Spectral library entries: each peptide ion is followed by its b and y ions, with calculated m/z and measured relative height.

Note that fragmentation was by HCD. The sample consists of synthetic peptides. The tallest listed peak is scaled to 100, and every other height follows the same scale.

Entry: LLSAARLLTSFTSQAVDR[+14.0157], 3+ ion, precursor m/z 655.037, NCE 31
189.1346 <8> [y1] 227.1754 <13> [b2] 304.1616 <4> [y2] 314.2074 <2> [b3] 403.2299 <9> [y3] 474.2671 <16> [y4] 602.3256 <11> [y5] 612.3828 <2> [b6]
637.8770 <2> [b12^2] 689.3577 <21> [y6] 725.4669 <2> [b7] 754.4150 <2> [y13^2] 789.9335 <5> [y14^2] 790.4053 <21> [y7] 825.4521 <6> [y15^2] 838.5509 <6> [b8]
868.9681 <100> [y16^2] 925.5101 <11> [y17^2] 937.4738 <5> [y8] 939.5986 <5> [b9] 1024.5059 <4> [y9] 1026.6306 <6> [b10] 1125.5535 <4> [y10] 1173.6990 <5> [b11]
1274.7467 <2> [b12]

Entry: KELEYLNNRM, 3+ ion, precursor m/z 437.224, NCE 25
150.0583 <2> [y1] 258.1448 <2> [b2] 267.6263 <4> [y4^2] 324.1683 <5> [y5^2] 371.2289 <4> [b3] 405.7000 <1> [y6^2] 420.2024 <17> [y3] 500.2715 <24> [b4]
534.2453 <100> [y4] 580.8066 <2> [b9^2] 647.3293 <14> [y5] 663.3348 <74> [b5] 776.4189 <6> [b6]

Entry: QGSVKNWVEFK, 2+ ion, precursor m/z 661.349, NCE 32
147.1128 <53> [y1] 186.0873 <12> [b2] 273.1194 <10> [b3] 294.1812 <100> [y2] 372.1878 <4> [b4] 423.2238 <28> [y3] 475.7584 <7> [y7^2] 500.2827 <4> [b5]
522.2922 <17> [y4] 568.8086 <6> [y9^2] 588.2958 <2> [b10^2] 597.3193 <26> [y10^2] 614.3256 <3> [b6] 708.3715 <18> [y5] 800.4050 <5> [b7] 822.4145 <34> [y6]
899.4734 <4> [b8] 950.5094 <25> [y7] 1028.5160 <7> [b9] 1049.5779 <10> [y8] 1136.6099 <8> [y9] 1175.5844 <4> [b10] 1193.6313 <5> [y10]

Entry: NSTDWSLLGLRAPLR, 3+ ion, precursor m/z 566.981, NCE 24
202.0822 <18> [b2] 303.1299 <2> [b3] 391.7534 <7> [y7^2] 418.1569 <5> [b4] 448.2954 <5> [y8^2] 504.8375 <9> [y9^2] 548.3535 <39> [y10^2] 641.3931 <52> [y11^2]
698.9066 <70> [y12^2] 749.4304 <100> [y13^2] 792.9465 <19> [y14^2]

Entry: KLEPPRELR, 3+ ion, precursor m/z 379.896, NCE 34
175.1190 <13> [y1] 288.2030 <23> [y2] 335.7034 <4> [y5^2] 384.2298 <100> [y6^2] 417.2456 <6> [y3] 448.7511 <16> [y7^2] 505.2931 <55> [y8^2] 767.4523 <2> [y6]

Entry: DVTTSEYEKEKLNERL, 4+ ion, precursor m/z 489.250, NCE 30
132.1019 <8> [y1] 215.1026 <19> [b2] 288.2030 <3> [y2] 316.1503 <3> [b3] 386.7374 <3> [y6^2] 417.2456 <3> [y3] 441.2419 <4> [y10^3] 484.2561 <4> [y11^3]
513.2667 <14> [y12^3] 515.3062 <10> [y8^2] 531.2885 <10> [y4] 546.9493 <22> [y13^3] 579.8275 <9> [y9^2] 580.6318 <34> [y14^3] 644.3726 <11> [y5] 661.3591 <25> [y10^2]
725.8804 <20> [y11^2] 769.3965 <100> [y12^2] 772.4676 <4> [y6] 819.9203 <16> [y13^2] 901.5101 <5> [y7] 1029.6051 <3> [y8]

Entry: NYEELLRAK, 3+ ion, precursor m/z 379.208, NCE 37
147.1128 <91> [y1] 187.6292 <5> [y3^2] 218.1499 <18> [y2] 244.1712 <22> [y4^2] 278.1135 <2> [b2] 300.7132 <20> [y5^2] 374.2510 <55> [y3] 487.3351 <100> [y4]
600.4191 <54> [y5] 729.4617 <32> [y6] 858.5043 <8> [y7]

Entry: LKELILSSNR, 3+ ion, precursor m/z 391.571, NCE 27
175.1190 <4> [y1] 232.1166 <3> [y4^2] 242.1863 <5> [b2] 288.6586 <3> [y5^2] 289.1619 <6> [y2] 371.2289 <7> [b3] 376.1939 <23> [y3] 463.2259 <100> [y4]
484.3130 <20> [b4] 530.3115 <2> [y9^2] 576.3100 <33> [y5] 597.3970 <22> [b5] 710.4811 <1> [b6]

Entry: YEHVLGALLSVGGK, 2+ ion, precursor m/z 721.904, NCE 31
147.1128 <8> [y1] 204.1343 <10> [y2] 261.1557 <34> [y3] 293.1132 <3> [b2] 360.2242 <19> [y4] 430.1721 <100> [b3] 447.2562 <30> [y5] 529.2405 <35> [b4]
560.3402 <13> [y6] 575.8508 <50> [y12^2] 640.3721 <3> [y13^2] 642.3246 <14> [b5] 673.4243 <10> [y7] 699.3461 <4> [b6] 744.4614 <7> [y8] 770.3832 <11> [b7]
801.4828 <50> [y9] 883.4672 <10> [b8] 914.5670 <76> [y10] 996.5513 <4> [b9] 1013.6354 <29> [y11] 1083.5834 <2> [b10] 1150.6942 <6> [y12]

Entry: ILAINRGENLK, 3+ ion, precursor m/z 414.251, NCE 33
147.1128 <43> [y1] 227.1754 <14> [b2] 260.1969 <15> [y2] 298.2125 <2> [b3] 374.2398 <6> [y3] 415.7276 <4> [y7^2] 472.2696 <19> [y8^2] 491.2774 <2> [b9^2]
503.2824 <1> [y4] 507.7882 <100> [y9^2] 560.3038 <7> [y5] 564.3302 <58> [y10^2] 716.4050 <3> [y6] 830.4479 <21> [y7] 943.5320 <15> [y8] 981.5476 <9> [b9]
1014.5691 <10> [y9]

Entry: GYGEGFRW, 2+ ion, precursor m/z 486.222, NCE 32
205.0972 <4> [y1] 221.0921 <15> [b2] 278.1135 <7> [b3] 361.1983 <5> [y2] 384.1772 <5> [b7^2] 508.2667 <5> [y3] 565.2881 <52> [y4] 694.3307 <12> [y5]
751.3522 <100> [y6] 767.3471 <1> [b7]

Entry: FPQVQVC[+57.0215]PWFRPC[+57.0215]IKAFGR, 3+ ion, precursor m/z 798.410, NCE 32
175.1190 <36> [y1] 245.1284 <26> [b2] 373.1870 <19> [b3] 450.2459 <12> [y4] 767.9086 <33> [y12^2] 847.9240 <54> [y13^2] 897.4582 <50> [y14^2] 948.5084 <24> [y8]
961.4874 <89> [y15^2] 1011.0217 <100> [y16^2] 1075.0509 <34> [y17^2]

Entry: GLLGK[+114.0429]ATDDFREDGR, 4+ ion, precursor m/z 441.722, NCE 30
171.1128 <17> [b2] 175.1190 <4> [y1] 232.1404 <27> [y2] 284.1969 <2> [b3] 347.1674 <2> [y3] 390.1934 <73> [y6^2] 447.7068 <15> [y7^2] 475.2235 <15> [y11^3]
476.2100 <3> [y4] 494.2307 <11> [y12^3] 505.2203 <14> [y8^2] 531.9254 <12> [y13^3] 555.7441 <33> [y9^2] 591.2627 <100> [y10^2] 712.3317 <18> [y11^2] 740.8424 <30> [y12^2]